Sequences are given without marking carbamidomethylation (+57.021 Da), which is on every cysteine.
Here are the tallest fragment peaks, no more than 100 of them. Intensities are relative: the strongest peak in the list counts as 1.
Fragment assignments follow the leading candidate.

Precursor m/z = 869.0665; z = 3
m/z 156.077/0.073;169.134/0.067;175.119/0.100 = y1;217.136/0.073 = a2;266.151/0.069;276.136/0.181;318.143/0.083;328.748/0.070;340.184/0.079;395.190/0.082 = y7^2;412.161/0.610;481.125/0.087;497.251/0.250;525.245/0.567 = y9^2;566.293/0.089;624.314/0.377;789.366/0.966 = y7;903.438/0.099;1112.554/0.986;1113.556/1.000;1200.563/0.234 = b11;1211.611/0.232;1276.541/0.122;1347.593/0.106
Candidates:
* IMDYPTHAASLPVCM(ox)IPNCAATR (low)

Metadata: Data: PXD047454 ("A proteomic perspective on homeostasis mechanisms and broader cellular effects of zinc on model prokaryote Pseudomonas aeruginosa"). The sample derives from Pseudomonas aeruginosa PAO1. Sample conditions: material: cells; medium: M9 minimal medium; time: 16 h (mid-log phase). The enzyme used for digestion was trypsin. MS instrument: Q Exactive.